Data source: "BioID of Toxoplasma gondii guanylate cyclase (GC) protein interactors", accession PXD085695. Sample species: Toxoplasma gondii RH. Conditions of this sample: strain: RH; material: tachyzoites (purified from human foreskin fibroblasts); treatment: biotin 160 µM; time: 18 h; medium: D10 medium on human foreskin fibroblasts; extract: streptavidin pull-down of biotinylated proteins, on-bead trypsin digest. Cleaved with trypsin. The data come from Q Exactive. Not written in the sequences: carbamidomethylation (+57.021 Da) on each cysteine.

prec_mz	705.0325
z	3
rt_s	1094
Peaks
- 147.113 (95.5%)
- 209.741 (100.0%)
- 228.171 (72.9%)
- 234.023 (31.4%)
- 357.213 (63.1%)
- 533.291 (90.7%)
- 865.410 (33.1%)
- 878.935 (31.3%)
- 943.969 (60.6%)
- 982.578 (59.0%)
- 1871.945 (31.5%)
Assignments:
mz,ion
147.113,y1
533.291,y5
982.578,y9
878.935,y16++
228.171,b2
357.213,b3
865.410,b8
Proposed peptide: VKENDAAHHEAHLKGESIK
How sure: 90%
Mods: none; Chemical formula: C90H145N29O30; Calculated mass: 2112.0712 Da; Explained intensity: 67%; Bond coverage: 6 of 18; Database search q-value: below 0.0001; Species: Toxoplasma gondii; Measured neutral mass: 2112.076 Da; Order taken from the database: V1-K2, N4-H8, H9-E10, A11-K14, G15-I18